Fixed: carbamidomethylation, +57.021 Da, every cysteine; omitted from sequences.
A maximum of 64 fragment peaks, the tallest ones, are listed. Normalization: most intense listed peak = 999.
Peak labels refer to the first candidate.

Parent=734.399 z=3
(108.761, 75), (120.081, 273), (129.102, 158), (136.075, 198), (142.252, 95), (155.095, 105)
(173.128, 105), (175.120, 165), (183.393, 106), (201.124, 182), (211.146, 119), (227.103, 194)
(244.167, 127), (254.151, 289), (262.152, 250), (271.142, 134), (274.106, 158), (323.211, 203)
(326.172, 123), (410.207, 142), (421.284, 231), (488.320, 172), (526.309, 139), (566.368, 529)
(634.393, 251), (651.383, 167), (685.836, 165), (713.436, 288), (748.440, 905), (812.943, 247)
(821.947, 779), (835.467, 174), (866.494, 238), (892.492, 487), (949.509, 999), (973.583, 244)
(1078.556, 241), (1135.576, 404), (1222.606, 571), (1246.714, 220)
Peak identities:
175.120 y1 +R
262.152 y2 +S
488.320 y4 +LL
651.383 y5 +Y
748.440 y6 +P
835.467 y7 +S
892.492 y8 +G
949.509 y9 +G
1078.556 y10 +E
1135.576 y11 +G
1222.606 y12 +S
821.947 y16 2+
201.124 b2 +IS
866.494 b9
812.943 y16-H2O 2+
254.151 b3-H2O
173.128 a2
244.167 a3
211.146 internal-PL
274.106 internal-SGE
421.284 internal-PPLL
136.075 Imm-Y
Ranked matches: {"ISAISSPPLLSGEGGSPYLLSR": "99%"}
Modified residues: none
Molecular formula: C98H161N25O32
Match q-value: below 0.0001
Measured neutral mass: 2200.175 Da

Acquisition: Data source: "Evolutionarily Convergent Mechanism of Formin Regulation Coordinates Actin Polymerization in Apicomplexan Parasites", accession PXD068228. The sample was taken from Toxoplasma gondii ME49. Experimental condition: strain: ME49; extract: in-gel tryptic digest. The proteins had been digested by trypsin. Instrument: Orbitrap Eclipse.